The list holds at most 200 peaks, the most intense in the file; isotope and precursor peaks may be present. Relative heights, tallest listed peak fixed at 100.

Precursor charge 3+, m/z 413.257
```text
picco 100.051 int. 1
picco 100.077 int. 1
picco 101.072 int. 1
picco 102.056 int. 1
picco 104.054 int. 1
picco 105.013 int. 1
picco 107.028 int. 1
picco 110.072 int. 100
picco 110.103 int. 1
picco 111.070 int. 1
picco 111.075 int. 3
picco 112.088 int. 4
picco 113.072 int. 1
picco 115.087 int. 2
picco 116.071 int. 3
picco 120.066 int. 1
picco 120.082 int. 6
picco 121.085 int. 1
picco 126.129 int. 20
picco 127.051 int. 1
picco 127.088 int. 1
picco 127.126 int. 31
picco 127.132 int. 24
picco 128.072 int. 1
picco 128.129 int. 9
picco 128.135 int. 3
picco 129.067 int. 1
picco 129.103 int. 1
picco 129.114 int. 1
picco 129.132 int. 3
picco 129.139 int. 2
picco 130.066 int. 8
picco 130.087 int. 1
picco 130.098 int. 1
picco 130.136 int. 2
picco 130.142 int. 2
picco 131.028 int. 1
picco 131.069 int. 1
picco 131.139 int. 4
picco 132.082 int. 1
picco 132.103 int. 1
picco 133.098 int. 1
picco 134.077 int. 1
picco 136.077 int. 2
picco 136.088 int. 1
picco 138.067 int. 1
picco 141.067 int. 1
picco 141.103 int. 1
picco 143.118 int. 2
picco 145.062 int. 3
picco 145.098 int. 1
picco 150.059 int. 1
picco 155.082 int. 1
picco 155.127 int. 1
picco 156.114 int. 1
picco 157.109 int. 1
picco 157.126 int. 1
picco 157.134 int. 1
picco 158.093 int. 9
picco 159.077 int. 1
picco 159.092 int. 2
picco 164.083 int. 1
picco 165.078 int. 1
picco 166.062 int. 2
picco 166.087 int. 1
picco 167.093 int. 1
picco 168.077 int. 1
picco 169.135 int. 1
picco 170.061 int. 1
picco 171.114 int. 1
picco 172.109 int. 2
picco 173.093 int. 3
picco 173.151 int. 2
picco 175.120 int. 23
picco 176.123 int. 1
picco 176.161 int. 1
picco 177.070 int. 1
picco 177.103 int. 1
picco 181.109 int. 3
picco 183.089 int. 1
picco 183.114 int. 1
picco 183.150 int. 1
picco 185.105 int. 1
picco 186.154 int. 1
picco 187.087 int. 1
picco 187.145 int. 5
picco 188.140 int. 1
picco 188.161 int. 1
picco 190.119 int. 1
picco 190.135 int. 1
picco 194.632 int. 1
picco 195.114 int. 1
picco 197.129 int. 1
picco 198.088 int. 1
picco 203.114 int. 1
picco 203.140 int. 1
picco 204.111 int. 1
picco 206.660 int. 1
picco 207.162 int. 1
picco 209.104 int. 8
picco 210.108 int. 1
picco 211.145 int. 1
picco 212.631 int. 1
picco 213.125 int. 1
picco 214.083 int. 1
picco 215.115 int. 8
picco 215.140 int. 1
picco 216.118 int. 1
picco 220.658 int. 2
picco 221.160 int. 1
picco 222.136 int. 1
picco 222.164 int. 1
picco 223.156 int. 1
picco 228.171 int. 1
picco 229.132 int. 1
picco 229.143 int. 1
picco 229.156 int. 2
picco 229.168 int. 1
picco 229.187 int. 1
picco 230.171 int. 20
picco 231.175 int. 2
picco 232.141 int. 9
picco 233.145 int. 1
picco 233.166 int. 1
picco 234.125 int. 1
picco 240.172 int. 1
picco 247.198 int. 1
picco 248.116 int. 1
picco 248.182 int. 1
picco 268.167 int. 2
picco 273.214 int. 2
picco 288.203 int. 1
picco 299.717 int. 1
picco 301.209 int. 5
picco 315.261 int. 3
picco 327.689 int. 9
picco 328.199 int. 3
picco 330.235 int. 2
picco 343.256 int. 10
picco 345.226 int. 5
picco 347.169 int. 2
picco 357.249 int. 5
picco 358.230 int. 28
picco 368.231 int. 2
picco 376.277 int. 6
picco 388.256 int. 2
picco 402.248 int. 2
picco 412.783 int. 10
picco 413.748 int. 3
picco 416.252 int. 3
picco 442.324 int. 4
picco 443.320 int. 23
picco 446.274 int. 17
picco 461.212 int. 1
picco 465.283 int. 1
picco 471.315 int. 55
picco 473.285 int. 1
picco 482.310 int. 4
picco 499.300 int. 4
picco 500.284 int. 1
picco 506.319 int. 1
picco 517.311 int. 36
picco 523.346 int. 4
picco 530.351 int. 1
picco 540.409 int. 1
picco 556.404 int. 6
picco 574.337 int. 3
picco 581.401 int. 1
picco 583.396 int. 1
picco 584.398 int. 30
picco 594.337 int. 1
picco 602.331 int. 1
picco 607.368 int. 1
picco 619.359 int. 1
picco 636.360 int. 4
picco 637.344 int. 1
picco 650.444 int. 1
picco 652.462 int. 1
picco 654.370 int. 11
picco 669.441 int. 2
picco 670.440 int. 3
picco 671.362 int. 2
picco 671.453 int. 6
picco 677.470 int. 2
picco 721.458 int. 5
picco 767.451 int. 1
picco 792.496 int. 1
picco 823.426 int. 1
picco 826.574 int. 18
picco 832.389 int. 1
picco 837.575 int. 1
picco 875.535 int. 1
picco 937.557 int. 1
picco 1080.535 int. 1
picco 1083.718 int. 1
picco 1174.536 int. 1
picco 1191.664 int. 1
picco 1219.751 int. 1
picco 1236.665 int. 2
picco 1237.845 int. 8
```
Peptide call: (tmt)-AGIIHATIGR
Match confidence: 99%
Also possible: none found
Modifications: a TMT 6/10/11-plex tag on the N-terminus
Elemental formula: C52[13C]4H97N16[15N]O14
Calculated mass: 1236.7505 Da
Share of listed intensity explained: 72%
Backbone bonds with an ion: 9 of 9
Organism: Cupriavidus necator
Neutral mass: 1236.749 Da
Residues whose order the peaks leave open: none
Fragment assignments: imm H 110.072, imm H 13C 111.075, imm R-NH3 112.088, reporter 126.129, reporter 127.126, reporter 127.132, reporter 128.129, reporter 128.135, imm R 129.114, reporter 129.132, reporter 129.139, reporter 130.136, reporter 130.142, reporter 131.139, internal-GI-CO 143.118, internal-AT-CO 145.098, internal-AT-H2O 155.082, y1-H2O 157.109, y1-NH3 158.093, internal-GI 171.114, internal-AT 173.093, y1 175.120, y1 13C 176.123, internal-HA-CO 181.109, internal-TI-CO 187.145, internal-TI-H2O 197.129, internal-HA 209.104, internal-HA 13C 210.108, y2-NH3 215.115, internal-TI 215.140, y2-NH3 13C 216.118, tag ion 230.171, tag ion 13C 231.175, y2 232.141, y2 13C 233.145, a1 273.214, b1 301.209, y6 2+ 327.689, y3-NH3 328.199, a2 330.235, y3 345.226, b2 358.230, a3 443.320, y4 446.274, b3 471.315, y5-H2O 499.300, y5-NH3 500.284, y5 517.311, a4 556.404, b4 584.398, y6-H2O 636.360, y6-NH3 637.344, y6 654.370, b5 721.458, y7 767.451, b6 792.496, b7-H2O 875.535, y9 937.557

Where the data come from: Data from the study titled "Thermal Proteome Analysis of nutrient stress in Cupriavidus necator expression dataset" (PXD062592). Sample organism: Cupriavidus necator H16. Experimental condition: strain: H16; material: cells. Proteins were subjected to digestion with trypsin. Acquisition instrument: Q Exactive. Charge deconvolution was applied to those fragments whose charge was readable.